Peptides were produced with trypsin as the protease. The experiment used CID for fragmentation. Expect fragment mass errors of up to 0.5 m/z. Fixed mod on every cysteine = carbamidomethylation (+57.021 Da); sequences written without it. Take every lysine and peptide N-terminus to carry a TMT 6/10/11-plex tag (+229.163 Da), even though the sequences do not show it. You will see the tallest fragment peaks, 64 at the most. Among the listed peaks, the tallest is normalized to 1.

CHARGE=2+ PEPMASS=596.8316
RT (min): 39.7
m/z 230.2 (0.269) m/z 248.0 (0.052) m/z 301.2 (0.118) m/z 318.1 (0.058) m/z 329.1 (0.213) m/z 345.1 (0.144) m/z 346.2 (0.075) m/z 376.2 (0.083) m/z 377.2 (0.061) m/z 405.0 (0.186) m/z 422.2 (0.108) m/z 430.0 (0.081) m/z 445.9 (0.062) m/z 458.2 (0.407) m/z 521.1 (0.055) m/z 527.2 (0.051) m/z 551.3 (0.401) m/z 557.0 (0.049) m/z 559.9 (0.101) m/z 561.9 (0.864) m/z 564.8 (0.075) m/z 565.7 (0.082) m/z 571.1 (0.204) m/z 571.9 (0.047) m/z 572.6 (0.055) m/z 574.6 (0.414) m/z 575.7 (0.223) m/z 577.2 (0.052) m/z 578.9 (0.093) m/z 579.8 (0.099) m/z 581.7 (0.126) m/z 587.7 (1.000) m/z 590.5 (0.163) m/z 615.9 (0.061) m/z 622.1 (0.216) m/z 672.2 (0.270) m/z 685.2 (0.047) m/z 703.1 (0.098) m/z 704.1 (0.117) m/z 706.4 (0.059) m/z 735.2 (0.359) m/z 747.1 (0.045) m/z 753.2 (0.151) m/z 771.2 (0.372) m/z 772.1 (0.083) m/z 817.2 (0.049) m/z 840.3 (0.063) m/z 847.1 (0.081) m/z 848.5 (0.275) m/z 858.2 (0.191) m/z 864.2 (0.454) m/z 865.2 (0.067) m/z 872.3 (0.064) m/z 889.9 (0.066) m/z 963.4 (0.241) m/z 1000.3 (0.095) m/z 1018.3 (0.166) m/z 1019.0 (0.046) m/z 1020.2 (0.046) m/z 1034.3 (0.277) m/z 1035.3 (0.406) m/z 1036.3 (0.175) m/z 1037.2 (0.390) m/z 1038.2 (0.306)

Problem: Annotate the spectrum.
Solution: 521.1 (y4), 622.1 (y5), 735.2 (y6), 864.2 (y7), 329.1 (b1), 458.2 (b2), 571.1 (b3), 672.2 (b4), 771.2 (b5), 858.2 (b6), 1018.3 (b7), 753.2 (b5-H2O), 840.3 (b6-H2O), 1000.3 (b7-H2O), 301.2 (a1), 430.0 (a2), 587.7 (prec-H2O^2), 571.9 (b3 13C), 772.1 (b5 13C), 865.2 (y7 13C)

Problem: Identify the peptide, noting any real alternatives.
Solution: {"VEITVSCR": "confident, 99%"}